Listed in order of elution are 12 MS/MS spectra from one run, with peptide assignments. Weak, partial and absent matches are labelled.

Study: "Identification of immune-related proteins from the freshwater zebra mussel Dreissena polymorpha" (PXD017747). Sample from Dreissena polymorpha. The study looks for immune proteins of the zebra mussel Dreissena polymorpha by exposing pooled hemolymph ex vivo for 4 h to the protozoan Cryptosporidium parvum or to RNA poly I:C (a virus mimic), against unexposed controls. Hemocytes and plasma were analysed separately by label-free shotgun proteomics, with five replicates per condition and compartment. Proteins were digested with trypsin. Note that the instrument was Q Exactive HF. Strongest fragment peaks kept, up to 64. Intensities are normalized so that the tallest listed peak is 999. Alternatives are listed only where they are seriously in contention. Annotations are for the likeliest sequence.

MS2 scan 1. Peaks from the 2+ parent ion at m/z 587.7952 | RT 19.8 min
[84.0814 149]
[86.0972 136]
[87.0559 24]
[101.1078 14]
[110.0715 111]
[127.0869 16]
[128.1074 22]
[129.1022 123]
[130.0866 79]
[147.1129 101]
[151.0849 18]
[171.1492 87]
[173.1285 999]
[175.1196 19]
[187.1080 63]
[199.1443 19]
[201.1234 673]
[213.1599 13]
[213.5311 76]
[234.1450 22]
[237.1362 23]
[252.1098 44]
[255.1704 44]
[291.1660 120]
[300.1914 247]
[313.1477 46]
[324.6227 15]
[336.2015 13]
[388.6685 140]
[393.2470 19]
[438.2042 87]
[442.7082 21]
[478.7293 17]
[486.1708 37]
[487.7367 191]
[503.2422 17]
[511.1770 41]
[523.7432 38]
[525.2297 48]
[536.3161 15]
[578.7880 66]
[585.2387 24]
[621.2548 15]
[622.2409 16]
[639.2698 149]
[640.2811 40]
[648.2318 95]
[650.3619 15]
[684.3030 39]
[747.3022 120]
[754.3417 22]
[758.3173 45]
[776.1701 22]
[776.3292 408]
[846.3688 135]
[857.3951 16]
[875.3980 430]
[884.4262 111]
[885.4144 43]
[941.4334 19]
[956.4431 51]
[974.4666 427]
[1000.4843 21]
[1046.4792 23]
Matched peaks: 147.1129 is y1, 234.1450 is y2, 291.1660 is y3, 525.2297 is y5, 639.2698 is y6, 776.3292 is y7, 388.6685 is y7^2+, 875.3980 is y8, 438.2042 is y8^2+, 974.4666 is y9, 487.7367 is y9^2+, 201.1234 is b2, 300.1914 is b3, 536.3161 is b5, 650.3619 is b6, 884.4262 is b8, 129.1022 is y1-H2O, 130.0866 is y1-NH3, 621.2548 is y6-H2O, 622.2409 is y6-NH3, 758.3173 is y7-H2O, 857.3951 is y8-H2O, 478.7293 is y9-H2O^2+, 173.1285 is a2, 578.7880 is precursor-H2O^2+, 171.1492 is VV-CO internal, 199.1443 is VV internal, 213.1599 is IV internal, 237.1362 is VH internal, 252.1098 is HN internal, 336.2015 is VVH internal, 486.1708 is HNPD(na) internal, 84.0814 is imm. K-NH3, 86.0972 is imm. L/I, 87.0559 is imm. N, 101.1078 is imm. K, 110.0715 is imm. H
Best hit: SIVVHNPDGSK with a sodium ion in place of a proton (+21.982 Da); the site is not settled
Confidence in the match: very likely, 90%

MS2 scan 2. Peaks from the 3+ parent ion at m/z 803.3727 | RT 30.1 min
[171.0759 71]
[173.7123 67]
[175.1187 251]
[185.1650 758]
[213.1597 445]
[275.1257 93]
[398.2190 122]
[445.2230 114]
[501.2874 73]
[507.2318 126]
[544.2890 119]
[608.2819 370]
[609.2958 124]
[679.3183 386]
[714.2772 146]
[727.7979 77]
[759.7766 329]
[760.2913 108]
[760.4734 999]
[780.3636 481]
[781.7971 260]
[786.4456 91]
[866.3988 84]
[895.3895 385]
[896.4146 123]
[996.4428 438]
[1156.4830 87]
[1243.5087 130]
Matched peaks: 175.1187 is y1, 507.2318 is y4, 608.2819 is y5, 679.3183 is y6, 780.3636 is y7, 895.3895 is y8, 996.4428 is y9, 1156.4830 is y10, 1243.5087 is y11, 213.1597 is b2, 185.1650 is a2, 275.1257 is HH internal, 398.2190 is FIH internal
Best hit: VIFIHHTETSSC(cam)TDTATC(pam)SAR
Confidence in the match: likely, 70%
Could also be: anything else (long shot, 30%)

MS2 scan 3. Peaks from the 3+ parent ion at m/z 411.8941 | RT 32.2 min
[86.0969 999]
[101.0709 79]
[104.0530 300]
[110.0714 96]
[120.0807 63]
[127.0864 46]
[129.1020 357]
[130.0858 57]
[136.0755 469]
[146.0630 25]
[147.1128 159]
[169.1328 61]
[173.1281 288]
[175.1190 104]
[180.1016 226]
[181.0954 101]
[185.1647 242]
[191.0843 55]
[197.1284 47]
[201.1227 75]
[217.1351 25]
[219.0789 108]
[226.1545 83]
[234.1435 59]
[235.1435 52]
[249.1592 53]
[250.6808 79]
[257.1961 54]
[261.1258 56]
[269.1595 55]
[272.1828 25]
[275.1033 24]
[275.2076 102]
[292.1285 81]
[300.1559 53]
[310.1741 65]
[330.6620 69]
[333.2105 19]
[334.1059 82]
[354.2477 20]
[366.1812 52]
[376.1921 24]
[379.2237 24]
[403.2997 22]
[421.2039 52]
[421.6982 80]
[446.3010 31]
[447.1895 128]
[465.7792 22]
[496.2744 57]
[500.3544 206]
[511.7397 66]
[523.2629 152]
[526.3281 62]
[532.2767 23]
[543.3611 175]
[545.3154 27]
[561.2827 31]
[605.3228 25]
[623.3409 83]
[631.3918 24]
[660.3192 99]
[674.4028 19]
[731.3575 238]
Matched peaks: 147.1128 is y1, 275.2076 is y2, 543.3611 is y4, 272.1828 is y4^2+, 674.4028 is y5, 261.1258 is b2, 447.1895 is b4, 129.1020 is y1-H2O, 130.0858 is y1-NH3, 257.1961 is y2-H2O, 526.3281 is y4-NH3, 197.1284 is b2-CH4SO, 496.2744 is b5-CH4SO, 300.1559 is ADL internal, 334.1059 is M(ox)AD internal, 86.0969 is imm. L/I, 104.0530 is imm. M
Best hit: IM(ox)ADLMPK(carb)KK
Confidence in the match: likely, 65%
Could also be: anything else (long shot, 35%)

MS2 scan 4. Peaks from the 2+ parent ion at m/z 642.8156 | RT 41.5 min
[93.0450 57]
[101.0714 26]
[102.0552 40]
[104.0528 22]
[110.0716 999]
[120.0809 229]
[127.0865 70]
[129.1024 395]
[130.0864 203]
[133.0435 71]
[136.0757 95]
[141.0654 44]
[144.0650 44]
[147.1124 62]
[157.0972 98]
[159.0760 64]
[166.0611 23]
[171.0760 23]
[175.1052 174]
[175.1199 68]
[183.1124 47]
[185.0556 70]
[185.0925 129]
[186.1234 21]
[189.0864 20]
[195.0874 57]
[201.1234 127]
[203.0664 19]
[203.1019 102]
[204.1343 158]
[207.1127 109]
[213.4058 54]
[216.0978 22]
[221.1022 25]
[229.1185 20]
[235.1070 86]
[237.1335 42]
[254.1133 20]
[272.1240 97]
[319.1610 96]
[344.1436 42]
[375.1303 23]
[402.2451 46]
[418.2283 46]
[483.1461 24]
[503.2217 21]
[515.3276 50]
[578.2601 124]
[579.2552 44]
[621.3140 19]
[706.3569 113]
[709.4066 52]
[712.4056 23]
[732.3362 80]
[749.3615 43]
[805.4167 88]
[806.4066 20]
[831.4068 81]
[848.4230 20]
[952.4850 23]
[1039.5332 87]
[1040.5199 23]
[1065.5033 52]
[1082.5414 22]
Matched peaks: 147.1124 is y1, 204.1343 is y2, 319.1610 is y3, 418.2283 is y4, 578.2601 is y5, 749.3615 is y6, 848.4230 is y7, 1082.5414 is y9, 203.1019 is b2, 129.1024 is y1-H2O, 130.0864 is y1-NH3, 186.1234 is y2-H2O, 732.3362 is y6-NH3, 831.4068 is y7-NH3, 1065.5033 is y9-NH3, 185.0925 is b2-H2O, 272.1240 is b3-H2O, 175.1052 is a2, 375.1303 is C(cam)VD internal, 120.0809 is imm. F, 133.0435 is imm. C(cam)
Best hit: TTSFVK(carb)C(cam)VDGK
Confidence in the match: very likely, 90%
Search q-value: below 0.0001

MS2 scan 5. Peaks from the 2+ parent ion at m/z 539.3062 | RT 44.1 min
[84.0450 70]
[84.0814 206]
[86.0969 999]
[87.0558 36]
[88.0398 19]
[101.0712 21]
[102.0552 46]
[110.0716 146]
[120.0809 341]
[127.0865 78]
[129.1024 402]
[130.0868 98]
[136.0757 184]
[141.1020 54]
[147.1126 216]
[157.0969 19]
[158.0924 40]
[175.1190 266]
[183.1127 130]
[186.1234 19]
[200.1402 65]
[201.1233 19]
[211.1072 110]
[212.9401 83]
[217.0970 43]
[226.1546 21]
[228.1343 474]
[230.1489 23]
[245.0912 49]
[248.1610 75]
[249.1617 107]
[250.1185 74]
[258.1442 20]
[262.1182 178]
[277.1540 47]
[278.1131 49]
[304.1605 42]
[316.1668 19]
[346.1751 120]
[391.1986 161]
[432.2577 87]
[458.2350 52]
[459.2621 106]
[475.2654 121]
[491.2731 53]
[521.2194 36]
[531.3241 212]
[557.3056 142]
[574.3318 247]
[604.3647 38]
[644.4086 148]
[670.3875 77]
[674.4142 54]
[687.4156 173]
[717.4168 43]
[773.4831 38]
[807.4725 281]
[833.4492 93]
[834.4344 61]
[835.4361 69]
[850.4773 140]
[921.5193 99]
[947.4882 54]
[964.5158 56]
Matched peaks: 175.1190 is y1, 304.1605 is y2, 475.2654 is y3, 574.3318 is y4, 687.4156 is y5, 850.4773 is y6, 964.5158 is y7, 228.1343 is b2, 391.1986 is b3, 158.0924 is y1-NH3, 458.2350 is y3-NH3, 557.3056 is y4-NH3, 670.3875 is y5-NH3, 833.4492 is y6-NH3, 947.4882 is y7-NH3, 211.1072 is b2-NH3, 200.1402 is a2, 249.1617 is YL-CO internal, 250.1185 is NY-CO internal, 277.1540 is YL internal, 278.1131 is NY internal, 84.0450 is imm. E-H2O, 86.0969 is imm. L/I, 87.0558 is imm. N, 102.0552 is imm. E, 136.0757 is imm. Y
Best hit: INYLVK(carb)ER
Confidence in the match: very likely, 90%
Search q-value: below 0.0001

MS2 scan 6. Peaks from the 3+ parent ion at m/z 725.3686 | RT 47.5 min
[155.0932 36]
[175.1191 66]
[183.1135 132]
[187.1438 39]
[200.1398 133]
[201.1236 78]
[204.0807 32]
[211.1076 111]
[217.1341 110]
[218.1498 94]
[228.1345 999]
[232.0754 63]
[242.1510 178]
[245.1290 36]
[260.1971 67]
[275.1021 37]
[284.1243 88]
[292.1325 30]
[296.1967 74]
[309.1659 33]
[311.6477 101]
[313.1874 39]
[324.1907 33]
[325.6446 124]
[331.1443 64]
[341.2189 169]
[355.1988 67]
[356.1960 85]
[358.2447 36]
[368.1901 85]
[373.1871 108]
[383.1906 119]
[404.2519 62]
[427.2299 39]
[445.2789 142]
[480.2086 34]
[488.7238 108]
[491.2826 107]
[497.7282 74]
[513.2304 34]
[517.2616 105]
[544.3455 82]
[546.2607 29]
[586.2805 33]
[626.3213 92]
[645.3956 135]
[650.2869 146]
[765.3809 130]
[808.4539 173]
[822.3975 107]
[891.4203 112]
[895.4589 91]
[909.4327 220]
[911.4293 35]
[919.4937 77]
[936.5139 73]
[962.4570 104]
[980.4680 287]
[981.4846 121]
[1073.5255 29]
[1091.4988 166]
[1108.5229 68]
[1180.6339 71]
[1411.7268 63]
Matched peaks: 260.1971 is y2, 445.2789 is y4, 544.3455 is y5, 645.3956 is y6, 808.4539 is y7, 936.5139 is y8, 1180.6339 is y10, 1411.7268 is y13, 309.1659 is b2, 513.2304 is b4, 650.2869 is b5, 325.6446 is b5^2+, 497.7282 is b9^2+, 1091.4988 is b10, 546.2607 is b10^2+, 919.4937 is y8-NH3, 586.2805 is b5-CH4SO, 373.1871 is b6-H2O^2+, 488.7238 is b9-H2O^2+
Best hit: HK(carb)GM(ox)HISGSPFQYTVGQLK
Confidence in the match: toss-up, 55%
Could also be: (carb)-HKGM(ox)HISGSPFQYTVGQLK (long shot, 35%)

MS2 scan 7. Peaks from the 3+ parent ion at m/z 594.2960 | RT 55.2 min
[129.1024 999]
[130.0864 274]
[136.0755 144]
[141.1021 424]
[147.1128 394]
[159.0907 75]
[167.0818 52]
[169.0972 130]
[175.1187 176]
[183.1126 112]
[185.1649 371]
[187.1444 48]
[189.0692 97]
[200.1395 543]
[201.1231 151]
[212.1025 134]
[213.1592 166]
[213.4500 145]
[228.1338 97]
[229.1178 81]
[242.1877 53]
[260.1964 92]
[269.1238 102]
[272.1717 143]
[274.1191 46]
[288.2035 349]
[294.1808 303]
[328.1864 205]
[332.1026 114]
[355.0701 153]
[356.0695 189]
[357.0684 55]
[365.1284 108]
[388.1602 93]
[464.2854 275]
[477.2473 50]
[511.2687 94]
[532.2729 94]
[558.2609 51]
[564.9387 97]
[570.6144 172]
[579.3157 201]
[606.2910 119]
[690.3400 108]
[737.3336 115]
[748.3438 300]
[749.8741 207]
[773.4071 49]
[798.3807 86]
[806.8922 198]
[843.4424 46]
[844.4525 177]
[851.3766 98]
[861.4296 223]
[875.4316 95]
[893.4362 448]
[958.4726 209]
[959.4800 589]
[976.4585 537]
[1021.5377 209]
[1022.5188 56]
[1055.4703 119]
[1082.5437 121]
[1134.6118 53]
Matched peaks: 147.1128 is y1, 294.1808 is y2, 464.2854 is y4, 579.3157 is y5, 893.4362 is y8, 1021.5377 is y9, 511.2687 is y9^2+, 1134.6118 is y10, 749.8741 is y13^2+, 806.8922 is y14^2+, 570.6144 is y15^3+, 169.0972 is b2, 129.1024 is y1-H2O, 130.0864 is y1-NH3, 690.3400 is y6-NH3, 875.4316 is y8-H2O, 798.3807 is y14-NH3^2+, 141.1021 is a2, 269.1238 is PNG internal, 332.1026 is NGC(cam) internal, 365.1284 is GC(cam)F internal
Best hit: APNGC(cam)FLKGEQN(deam)GLFK
Confidence in the match: near certain, 99%
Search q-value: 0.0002

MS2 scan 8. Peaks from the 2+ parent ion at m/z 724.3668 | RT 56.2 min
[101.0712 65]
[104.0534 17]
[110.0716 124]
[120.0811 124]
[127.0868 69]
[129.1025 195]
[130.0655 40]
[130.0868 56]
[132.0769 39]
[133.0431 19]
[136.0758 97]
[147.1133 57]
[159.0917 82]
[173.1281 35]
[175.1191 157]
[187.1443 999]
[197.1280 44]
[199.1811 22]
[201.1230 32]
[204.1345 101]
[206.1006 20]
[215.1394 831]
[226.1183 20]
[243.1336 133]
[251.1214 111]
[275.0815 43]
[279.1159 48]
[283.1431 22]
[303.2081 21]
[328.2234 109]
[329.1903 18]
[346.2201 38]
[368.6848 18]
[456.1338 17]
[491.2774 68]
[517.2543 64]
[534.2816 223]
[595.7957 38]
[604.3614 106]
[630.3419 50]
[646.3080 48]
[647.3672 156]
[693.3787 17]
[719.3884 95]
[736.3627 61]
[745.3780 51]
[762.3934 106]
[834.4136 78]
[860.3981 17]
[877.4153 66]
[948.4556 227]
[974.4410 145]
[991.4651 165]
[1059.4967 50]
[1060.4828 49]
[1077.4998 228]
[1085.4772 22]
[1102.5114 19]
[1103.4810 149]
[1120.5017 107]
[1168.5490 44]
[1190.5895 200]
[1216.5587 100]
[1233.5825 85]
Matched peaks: 175.1191 is y1, 346.2201 is y2, 534.2816 is y4, 647.3672 is y5, 762.3934 is y6, 877.4153 is y7, 991.4651 is y8, 1120.5017 is y9, 1233.5825 is y10, 215.1394 is b2, 328.2234 is b3, 1102.5114 is b10, 329.1903 is y2-NH3, 517.2543 is y4-NH3, 630.3419 is y5-NH3, 860.3981 is y7-NH3, 974.4410 is y8-NH3, 1103.4810 is y9-NH3, 1216.5587 is y10-NH3, 197.1280 is b2-H2O, 1085.4772 is b10-NH3, 187.1443 is a2, 243.1336 is LE internal, 104.0534 is imm. M
Best hit: TLLENDDLGMK(carb)R
Confidence in the match: very likely, 90%
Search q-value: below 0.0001

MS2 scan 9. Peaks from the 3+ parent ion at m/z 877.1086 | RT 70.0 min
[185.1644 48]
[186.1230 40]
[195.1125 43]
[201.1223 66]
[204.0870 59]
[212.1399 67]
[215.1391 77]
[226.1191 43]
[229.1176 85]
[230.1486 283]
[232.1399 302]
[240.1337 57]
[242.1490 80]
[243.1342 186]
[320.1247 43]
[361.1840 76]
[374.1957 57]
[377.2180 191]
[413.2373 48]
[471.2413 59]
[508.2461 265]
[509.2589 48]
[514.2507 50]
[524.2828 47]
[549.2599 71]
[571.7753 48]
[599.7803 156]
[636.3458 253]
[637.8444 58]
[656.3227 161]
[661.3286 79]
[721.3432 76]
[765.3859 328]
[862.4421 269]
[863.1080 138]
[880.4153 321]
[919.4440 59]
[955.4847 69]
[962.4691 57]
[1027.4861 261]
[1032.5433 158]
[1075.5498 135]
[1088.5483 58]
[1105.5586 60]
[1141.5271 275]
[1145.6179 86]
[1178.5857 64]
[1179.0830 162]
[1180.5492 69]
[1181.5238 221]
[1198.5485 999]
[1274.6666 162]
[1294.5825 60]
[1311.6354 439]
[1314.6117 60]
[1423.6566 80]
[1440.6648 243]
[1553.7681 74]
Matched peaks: no ion series assigned
Best hit: unknown

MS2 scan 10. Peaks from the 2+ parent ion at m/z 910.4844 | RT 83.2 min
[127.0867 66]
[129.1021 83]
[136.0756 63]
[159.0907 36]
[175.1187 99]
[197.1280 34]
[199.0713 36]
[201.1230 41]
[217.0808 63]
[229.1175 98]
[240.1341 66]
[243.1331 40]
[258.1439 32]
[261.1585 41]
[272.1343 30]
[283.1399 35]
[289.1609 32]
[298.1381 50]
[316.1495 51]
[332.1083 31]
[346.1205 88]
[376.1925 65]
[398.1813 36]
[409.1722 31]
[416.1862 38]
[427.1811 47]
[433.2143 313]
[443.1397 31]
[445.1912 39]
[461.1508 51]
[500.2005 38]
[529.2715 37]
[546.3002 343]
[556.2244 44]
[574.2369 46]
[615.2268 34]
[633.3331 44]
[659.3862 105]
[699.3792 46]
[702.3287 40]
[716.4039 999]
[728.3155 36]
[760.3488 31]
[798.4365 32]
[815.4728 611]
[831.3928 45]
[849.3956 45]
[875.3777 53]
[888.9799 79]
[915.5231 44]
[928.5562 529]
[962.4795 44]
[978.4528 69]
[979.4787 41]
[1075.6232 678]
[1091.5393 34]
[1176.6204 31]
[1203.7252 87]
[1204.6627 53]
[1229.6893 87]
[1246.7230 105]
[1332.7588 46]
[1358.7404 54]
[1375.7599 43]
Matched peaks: 175.1187 is y1, 289.1609 is y2, 376.1925 is y3, 433.2143 is y4, 546.3002 is y5, 659.3862 is y6, 716.4039 is y7, 815.4728 is y8, 928.5562 is y9, 1075.6232 is y10, 1203.7252 is y11, 229.1175 is b2, 316.1495 is b3, 272.1343 is y2-NH3, 416.1862 is y4-NH3, 529.2715 is y5-NH3, 699.3792 is y7-NH3, 1358.7404 is y12-H2O, 298.1381 is b3-H2O, 427.1811 is b4-NH3, 728.3155 is b6-NH3, 875.3777 is b7-NH3, 201.1230 is a2, 240.1341 is LGS-H2O internal, 258.1439 is LGS internal, 261.1585 is FL internal
Best hit: LDSQE(co2)KFLVGILGSNR
Confidence in the match: long shot, 25%
Could also be: anything else (likely, 75%)

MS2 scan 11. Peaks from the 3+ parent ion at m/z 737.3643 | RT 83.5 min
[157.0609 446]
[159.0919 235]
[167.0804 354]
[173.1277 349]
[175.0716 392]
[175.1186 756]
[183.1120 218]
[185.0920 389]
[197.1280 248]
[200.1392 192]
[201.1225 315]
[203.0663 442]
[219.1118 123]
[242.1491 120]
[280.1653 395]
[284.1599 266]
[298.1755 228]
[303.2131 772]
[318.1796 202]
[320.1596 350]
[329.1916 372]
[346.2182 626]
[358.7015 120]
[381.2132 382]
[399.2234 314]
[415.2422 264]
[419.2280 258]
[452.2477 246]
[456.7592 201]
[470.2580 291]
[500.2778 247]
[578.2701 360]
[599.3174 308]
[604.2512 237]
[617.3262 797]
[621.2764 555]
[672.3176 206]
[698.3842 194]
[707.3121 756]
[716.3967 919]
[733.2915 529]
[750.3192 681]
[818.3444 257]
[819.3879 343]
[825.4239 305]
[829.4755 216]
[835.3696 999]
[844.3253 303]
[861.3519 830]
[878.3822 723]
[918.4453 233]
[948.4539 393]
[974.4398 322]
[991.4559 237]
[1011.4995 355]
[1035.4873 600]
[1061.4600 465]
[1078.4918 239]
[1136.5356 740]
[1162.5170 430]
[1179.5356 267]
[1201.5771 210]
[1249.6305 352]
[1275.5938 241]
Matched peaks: no ion series assigned
Best hit: unassigned

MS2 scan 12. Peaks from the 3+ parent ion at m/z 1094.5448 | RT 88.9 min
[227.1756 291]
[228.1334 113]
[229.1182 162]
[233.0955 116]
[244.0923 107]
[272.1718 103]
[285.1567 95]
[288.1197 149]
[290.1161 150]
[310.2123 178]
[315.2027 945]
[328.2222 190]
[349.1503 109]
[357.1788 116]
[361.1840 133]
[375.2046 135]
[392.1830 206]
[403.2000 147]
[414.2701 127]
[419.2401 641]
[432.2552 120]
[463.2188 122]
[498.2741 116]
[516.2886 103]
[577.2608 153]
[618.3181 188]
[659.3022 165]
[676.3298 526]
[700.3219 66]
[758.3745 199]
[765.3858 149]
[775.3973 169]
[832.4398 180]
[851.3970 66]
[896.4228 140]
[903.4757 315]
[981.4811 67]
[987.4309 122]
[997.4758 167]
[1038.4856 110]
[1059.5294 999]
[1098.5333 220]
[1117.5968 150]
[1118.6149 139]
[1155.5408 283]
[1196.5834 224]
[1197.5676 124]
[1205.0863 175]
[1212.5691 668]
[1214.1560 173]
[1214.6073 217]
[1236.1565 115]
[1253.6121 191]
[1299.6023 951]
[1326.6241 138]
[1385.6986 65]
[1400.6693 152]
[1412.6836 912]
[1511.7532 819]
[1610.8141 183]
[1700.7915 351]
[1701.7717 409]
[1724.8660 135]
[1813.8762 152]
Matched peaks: 272.1718 is y2, 419.2401 is y3, 1059.5294 is y8, 1196.5834 is y9, 1253.6121 is y10, 1400.6693 is y11, 1701.7717 is y14, 851.3970 is y14^2+, 981.4811 is y16^2+, 1038.4856 is y17^2+, 1205.0863 is y20^2+, 1326.6241 is y23^2+, 227.1756 is b2, 328.2222 is b3, 516.2886 is b5, 310.2123 is b3-H2O, 498.2741 is b5-H2O, 228.1334 is GLG internal, 244.0923 is GGE internal, 285.1567 is GLGG internal, 290.1161 is TMG internal, 357.1788 is LGGE internal, 375.2046 is LNF internal, 403.2000 is ITMG internal, 463.2188 is EGYL internal
Best hit: LITMGLGGEGYLNFIGN(deam)EFGHPEWLDFPR isolated at M+1
Confidence in the match: toss-up, 50%
Could also be: LITMGLGGEGYLN(deam)FIGNEFGHPEWLDFPR isolated at M+1 (toss-up, 40%)